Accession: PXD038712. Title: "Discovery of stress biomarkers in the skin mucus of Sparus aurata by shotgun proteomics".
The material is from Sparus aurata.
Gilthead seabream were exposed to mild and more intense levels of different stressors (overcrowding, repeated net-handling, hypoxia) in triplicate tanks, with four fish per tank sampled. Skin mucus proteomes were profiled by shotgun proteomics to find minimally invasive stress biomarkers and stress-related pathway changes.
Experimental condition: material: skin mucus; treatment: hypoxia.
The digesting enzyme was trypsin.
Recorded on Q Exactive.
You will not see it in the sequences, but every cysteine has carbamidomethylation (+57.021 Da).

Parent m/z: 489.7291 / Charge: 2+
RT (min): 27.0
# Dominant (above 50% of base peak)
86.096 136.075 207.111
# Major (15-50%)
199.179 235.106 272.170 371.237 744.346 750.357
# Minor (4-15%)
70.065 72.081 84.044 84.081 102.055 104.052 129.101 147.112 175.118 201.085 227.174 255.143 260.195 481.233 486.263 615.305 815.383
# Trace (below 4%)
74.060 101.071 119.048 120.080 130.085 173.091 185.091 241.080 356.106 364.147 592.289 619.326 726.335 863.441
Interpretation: YAEEDVPR
Certainty: secure
Mods: none | Theoretical neutral mass: 977.4454 Da | Precursor mass error: -1.8 ppm | Share of listed intensity explained: 67% | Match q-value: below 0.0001 | From protein: Filamin B (FLNB, A0A671XTP3)
Identified fragments: [(175.118, "y1"), (272.170, "y2"), (371.237, "y3"), (486.263, "y4"), (615.305, "y5"), (744.346, "y6"), (815.383, "y7"), (235.106, "b2"), (364.147, "b3"), (255.143, "y2-NH3"), (726.335, "y6-H2O"), (207.111, "a2"), (173.091, "int. AE-CO"), (201.085, "int. AE"), (70.065, "P immonium"), (72.081, "V immonium"), (84.044, "E-H2O immonium"), (102.055, "E immonium"), (136.075, "Y immonium")]